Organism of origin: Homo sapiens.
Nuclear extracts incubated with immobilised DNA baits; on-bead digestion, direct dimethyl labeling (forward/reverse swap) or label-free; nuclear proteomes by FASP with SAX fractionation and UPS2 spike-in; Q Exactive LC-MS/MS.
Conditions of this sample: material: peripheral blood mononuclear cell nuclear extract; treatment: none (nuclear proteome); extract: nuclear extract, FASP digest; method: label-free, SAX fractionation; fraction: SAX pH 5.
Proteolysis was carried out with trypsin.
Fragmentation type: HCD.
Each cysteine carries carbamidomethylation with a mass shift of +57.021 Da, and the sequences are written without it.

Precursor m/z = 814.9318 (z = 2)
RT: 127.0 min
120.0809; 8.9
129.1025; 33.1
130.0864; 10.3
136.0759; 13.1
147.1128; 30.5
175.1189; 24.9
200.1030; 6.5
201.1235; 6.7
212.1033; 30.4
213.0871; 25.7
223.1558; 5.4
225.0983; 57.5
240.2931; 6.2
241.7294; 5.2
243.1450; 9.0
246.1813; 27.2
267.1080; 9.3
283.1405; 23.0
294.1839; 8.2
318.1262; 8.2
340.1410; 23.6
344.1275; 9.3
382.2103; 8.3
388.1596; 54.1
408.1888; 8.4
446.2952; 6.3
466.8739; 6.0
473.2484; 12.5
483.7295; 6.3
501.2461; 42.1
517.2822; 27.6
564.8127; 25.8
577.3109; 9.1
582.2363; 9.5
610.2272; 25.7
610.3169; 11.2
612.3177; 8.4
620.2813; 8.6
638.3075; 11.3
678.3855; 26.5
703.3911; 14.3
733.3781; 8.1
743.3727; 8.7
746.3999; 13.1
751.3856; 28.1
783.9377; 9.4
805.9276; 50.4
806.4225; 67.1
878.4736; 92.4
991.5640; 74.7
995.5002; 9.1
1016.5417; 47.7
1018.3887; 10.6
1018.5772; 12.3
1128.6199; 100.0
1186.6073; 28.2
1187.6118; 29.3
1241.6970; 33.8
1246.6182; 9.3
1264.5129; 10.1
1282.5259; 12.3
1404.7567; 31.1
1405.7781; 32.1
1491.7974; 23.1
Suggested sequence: HSYLHLAENYLIR
Certainty: 99%
PTMs: none | Molecular formula: C75H113N21O20 | Bonds covered: 8 of 12 | Taxon: Homo sapiens
Annotation: 136.0759 = immonium Y | 175.1189 = y1 | 225.0983 = b2 | 388.1596 = b3 | 473.2484 = a4 | 501.2461 = b4 | 564.8127 = y9 2+ | 638.3075 = b5 | 678.3855 = y5 | 733.3781 = b6-H2O | 746.3999 = y12 2+ | 751.3856 = b6 | 805.9276 = prec-H2O 2+ | 806.4225 = prec-NH3 2+ | 878.4736 = y7 | 991.5640 = y8 | 1128.6199 = y9 | 1241.6970 = y10 | 1404.7567 = y11 | 1491.7974 = y12